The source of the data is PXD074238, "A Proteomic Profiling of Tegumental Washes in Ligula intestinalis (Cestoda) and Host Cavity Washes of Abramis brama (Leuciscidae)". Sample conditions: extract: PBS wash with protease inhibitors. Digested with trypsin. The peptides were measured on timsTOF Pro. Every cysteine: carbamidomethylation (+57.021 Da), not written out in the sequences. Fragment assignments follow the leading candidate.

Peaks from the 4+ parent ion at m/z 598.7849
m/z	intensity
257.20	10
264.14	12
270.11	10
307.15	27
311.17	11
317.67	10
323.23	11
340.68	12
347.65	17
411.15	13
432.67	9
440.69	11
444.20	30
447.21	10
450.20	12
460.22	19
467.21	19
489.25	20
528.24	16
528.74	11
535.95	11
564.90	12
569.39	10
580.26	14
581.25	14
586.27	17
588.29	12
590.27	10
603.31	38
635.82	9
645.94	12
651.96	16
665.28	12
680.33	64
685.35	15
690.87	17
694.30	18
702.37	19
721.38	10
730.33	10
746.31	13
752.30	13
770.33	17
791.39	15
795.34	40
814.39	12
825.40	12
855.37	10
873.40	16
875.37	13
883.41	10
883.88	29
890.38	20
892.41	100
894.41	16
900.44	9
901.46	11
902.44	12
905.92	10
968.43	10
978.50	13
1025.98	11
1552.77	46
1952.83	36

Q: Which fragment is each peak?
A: 307.15 [y2 +CK], 444.20 [y3 +H], 581.25 [y4 +H], 680.33 [y5 +V], 795.34 [y6 +D], 892.41 [y7 +P], 528.24 [y8²⁺ +Y], 855.37 [y14²⁺], 883.88 [y15²⁺ +G], 1952.83 [y16 +W], 875.37 [y7-NH3], 968.43 [y16-NH3²⁺], 586.27 [int PDVHH]

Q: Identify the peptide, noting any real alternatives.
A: NVIIWGNHSSTQYPDVHHCK
ID confidence: 99%
Not ruled out: none

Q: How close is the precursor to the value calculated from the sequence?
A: With a calculated m/z of 598.7867, the error comes to -3.1 ppm.

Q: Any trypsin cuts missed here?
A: No missed cleavages.

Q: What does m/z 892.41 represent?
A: Assignment for m/z 892.41: y7, i.e. the last 7 residues (PDVHHCK), charge 1+.

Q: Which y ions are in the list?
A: y2, y3, y4, y5, y6, y7, y8, y14, y15 and y16.